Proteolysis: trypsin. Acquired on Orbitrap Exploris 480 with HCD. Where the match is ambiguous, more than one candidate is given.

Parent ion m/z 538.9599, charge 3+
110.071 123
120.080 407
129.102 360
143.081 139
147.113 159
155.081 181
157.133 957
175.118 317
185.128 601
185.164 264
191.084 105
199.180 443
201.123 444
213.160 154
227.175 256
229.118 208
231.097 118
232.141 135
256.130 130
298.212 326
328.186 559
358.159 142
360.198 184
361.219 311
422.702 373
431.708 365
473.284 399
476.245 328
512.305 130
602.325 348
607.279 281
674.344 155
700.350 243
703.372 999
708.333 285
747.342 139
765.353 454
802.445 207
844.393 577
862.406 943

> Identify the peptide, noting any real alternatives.
LLAESADLVTELQGR
Conf.: secure
Other contenders: none found

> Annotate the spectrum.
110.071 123 unknown
120.080 407 unknown
129.102 360 unknown
143.081 139 unknown
147.113 159 unknown
155.081 181 unknown
157.133 957 unknown
175.118 317 y1
185.128 601 unknown
185.164 264 unknown
191.084 105 unknown
199.180 443 a2
201.123 444 unknown
213.160 154 unknown
227.175 256 b2
229.118 208 unknown
231.097 118 unknown
232.141 135 y2
256.130 130 unknown
298.212 326 b3
328.186 559 int. DLV
358.159 142 unknown
360.198 184 y3
361.219 311 unknown
422.702 373 unknown
431.708 365 unknown
473.284 399 y4
476.245 328 unknown
512.305 130 unknown
602.325 348 y5
607.279 281 unknown
674.344 155 unknown
700.350 243 b7
703.372 999 y6
708.333 285 unknown
747.342 139 unknown
765.353 454 unknown
802.445 207 y7
844.393 577 unknown
862.406 943 unknown
Likely also present: AILVDLEPGTMDSVR/3 at m/z 539.28, with b2 185.128, y3 361.219, y4 476.245, b5 512.305, y6 708.333, y7 765.353, y8 862.406